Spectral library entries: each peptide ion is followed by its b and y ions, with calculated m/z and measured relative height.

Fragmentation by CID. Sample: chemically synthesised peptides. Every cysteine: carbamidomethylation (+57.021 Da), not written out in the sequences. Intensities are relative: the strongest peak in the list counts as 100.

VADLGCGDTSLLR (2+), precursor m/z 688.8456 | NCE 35
```text
(286.140,25) b3
(288.203,8) y2
(399.224,8) b4
(401.287,6) y3
(456.245,10) b5
(461.227,4) y8^2
(488.319,12) y4
(489.737,10) y9^2
(546.279,15) y10^2
(589.367,17) y5
(603.793,30) y11^2
(616.276,14) b6
(639.311,11) y12^2
(673.297,4) b7
(704.394,9) y6
(761.415,47) y7
(788.324,9) b8
(889.372,6) b9
(921.446,43) y8
(976.404,3) b10
(978.467,100) y9
(1089.488,5) b11
(1091.551,15) y10
(1202.572,6) b12
(1206.578,10) y11
```

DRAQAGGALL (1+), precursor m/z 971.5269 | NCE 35
```text
(471.231,1) b4
(599.290,2) b6
(656.311,1) b7
(727.348,3) b8
(840.432,9) b9
(856.500,100) y9
```

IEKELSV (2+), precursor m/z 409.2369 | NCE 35
```text
(118.086,3) y1
(205.118,17) y2
(243.134,39) b2
(318.202,2) y3
(350.697,8) b6^2
(371.229,3) b3
(447.245,2) y4
(500.271,3) b4
(575.340,100) y5
(613.356,19) b5
(700.388,30) b6
(704.383,23) y6
```

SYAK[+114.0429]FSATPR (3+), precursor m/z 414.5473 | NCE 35
```text
(136.589,7) y2^2
(251.103,28) b2
(266.148,7) y5^2
(272.172,10) y2
(282.642,4) b4^2
(322.140,8) b3
(339.682,10) y6^2
(356.177,17) b5^2
(373.219,26) y3
(399.693,18) b6^2
(435.211,12) b7^2
(444.257,24) y4
(460.751,13) y7^2
(485.735,6) b8^2
(496.270,100) y8^2
(531.289,16) y5
(564.278,8) b4
(577.801,13) y9^2
(678.357,3) y6
(711.346,7) b5
(798.378,1) b6
```

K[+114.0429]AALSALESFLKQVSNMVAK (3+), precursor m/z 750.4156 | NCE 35
```text
(218.150,2) y2
(314.182,17) b2
(317.218,3) y3
(325.171,2) y6^2
(328.690,8) b6^2
(374.705,1) y7^2
(385.219,16) b3
(438.734,2) y8^2
(448.259,3) y4
(449.753,1) b8^2
(498.303,13) b4
(502.781,8) y9^2
(559.324,3) y10^2
(562.302,9) y5
(566.803,2) b10^2
(585.336,7) b5
(623.346,2) b11^2
(632.858,7) y11^2
(649.334,20) y6
(656.373,8) b6
(676.374,12) y12^2
(687.393,6) b12^2
(740.895,7) y13^2
(769.457,7) b7
(797.437,8) y14^2
(800.956,6) b14^2
(832.956,18) y15^2
(844.473,8) b15^2
(876.461,84) y8
(898.499,12) b8
(901.494,11) b16^2
(933.014,42) y17^2
(967.014,11) b17^2
(968.532,100) y18^2
(985.531,4) b9
(1004.051,25) y19^2
(1004.556,64) y9
(1016.548,14) b18^2
(1052.067,13) b19^2
(1117.640,4) y10
(1132.600,4) b10
(1245.684,9) b11
(1264.708,2) y11
(1351.740,4) y12
(1480.783,1) y13
```

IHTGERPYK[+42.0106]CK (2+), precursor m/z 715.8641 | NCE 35
```text
(251.150,43) b2
(269.635,1) b5^2
(307.143,17) y2
(352.198,11) b3
(369.186,2) y5^2
(409.219,1) b4
(477.249,9) y3
(477.743,2) b8^2
(511.758,6) y7^2
(538.262,11) b5
(540.269,7) y8^2
(562.796,11) b9^2
(590.793,54) y9^2
(640.312,3) y4
(642.811,56) b10^2
(659.322,63) y10^2
(694.363,35) b6
(737.365,17) y5
(893.466,21) y6
(954.479,18) b8
(1022.509,5) y7
(1079.530,41) y8
(1124.585,32) b9
(1180.578,100) y9
(1284.615,11) b10
```

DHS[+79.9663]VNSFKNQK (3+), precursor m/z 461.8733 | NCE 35
```text
(147.113,8) y1
(253.093,42) b2
(259.158,8) y4^2
(332.692,19) y5^2
(360.621,8) b6^2
(376.208,38) y6^2
(389.214,23) y3
(420.091,8) b3
(433.230,31) y7^2
(434.155,19) b7^2
(482.764,31) y8^2
(517.309,100) y4
(519.160,27) b4
(555.224,12) b9^2
(566.263,46) y9^2
(619.253,23) b10^2
(633.203,12) b5
(634.793,4) y10^2
(664.378,12) y5
(720.235,4) b6
(751.410,8) y6
```

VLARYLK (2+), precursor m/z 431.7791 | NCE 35
```text
(147.113,13) y1
(213.160,19) b2
(260.197,2) y2
(325.703,6) y5^2
(382.245,34) y6^2
(423.260,12) y3
(440.298,4) b4
(579.361,5) y4
(603.361,9) b5
(650.398,100) y5
(716.445,78) b6
(763.482,17) y6
```

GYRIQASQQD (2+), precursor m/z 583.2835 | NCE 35
```text
(262.103,18) y2
(377.193,22) b3
(390.162,7) y3
(452.735,12) b8^2
(473.241,2) y8^2
(477.194,20) y4
(490.277,15) b4
(516.765,100) b9^2
(548.231,28) y5
(554.773,2) y9^2
(618.336,54) b5
(676.290,9) y6
(689.373,48) b6
(776.405,25) b7
(789.374,19) y7
(904.464,40) b8
(945.475,3) y8
```

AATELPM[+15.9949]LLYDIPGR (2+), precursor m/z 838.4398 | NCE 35
```text
(329.193,45) y3
(373.172,4) b4
(442.277,22) y4
(486.256,16) b5
(557.304,22) y5
(583.309,2) b6
(595.816,13) y10^2
(652.358,13) y11^2
(716.879,7) y12^2
(720.367,42) y6
(730.344,5) b7
(767.403,16) y13^2
(802.921,13) y14^2
(946.536,4) y8
(956.512,22) b9
(1093.571,4) y9
(1119.575,13) b10
(1190.624,100) y10
(1234.602,15) b11
(1303.708,7) y11
(1347.687,56) b12
(1432.750,5) y12
```

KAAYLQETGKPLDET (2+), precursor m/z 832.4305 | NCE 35
```text
(271.176,2) b3
(364.135,2) y3
(434.240,8) b4
(477.219,2) y4
(545.798,4) b10^2
(547.324,20) b5
(559.272,1) y10^2
(574.272,71) y5
(594.325,3) b11^2
(650.867,22) b12^2
(675.382,14) b6
(697.346,5) y12^2
(702.367,8) y6
(708.380,84) b13^2
(759.388,27) y7
(768.383,4) y14^2
(772.901,63) b14^2
(804.425,27) b7
(860.436,20) y8
(905.473,23) b8
(962.494,15) b9
(989.479,11) y9
(1090.589,100) b10
(1117.537,11) y10
(1187.642,2) b11
(1230.621,16) y11
(1300.726,4) b12
(1393.685,6) y12
(1415.753,3) b13
(1464.722,7) y13
(1535.759,7) y14
```

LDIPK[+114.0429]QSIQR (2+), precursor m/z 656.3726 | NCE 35
```text
(303.178,2) y2
(416.262,1) y3
(485.775,100) y7^2
(503.294,4) y4
(542.317,37) y8^2
(599.831,6) y9^2
(631.352,5) y5
(681.393,1) b5
(809.452,2) b6
(873.490,1) y6
(970.543,12) y7
(1009.568,1) b8
(1137.626,2) b9
```

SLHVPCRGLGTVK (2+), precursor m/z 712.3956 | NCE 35
```text
(338.182,38) b3
(404.250,2) y4
(437.251,22) b4
(494.274,1) y9^2
(534.303,1) b5
(539.285,4) b10^2
(543.808,4) y10^2
(574.356,3) y6
(589.809,6) b11^2
(612.338,25) y11^2
(639.343,11) b12^2
(668.880,5) y12^2
(694.334,27) b6
(730.457,1) y7
(850.435,2) b7
(890.488,2) y8
(907.457,1) b8
(987.540,100) y9
(1020.541,4) b9
(1077.562,2) b10
(1086.609,14) y10
(1178.610,2) b11
(1277.678,3) b12
```

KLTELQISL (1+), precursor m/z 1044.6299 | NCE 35
```text
(472.277,7) b4
(585.361,26) b5
(702.403,2) y6
(713.419,20) b6
(826.503,100) b7
(913.535,53) b8
(916.535,2) y8
```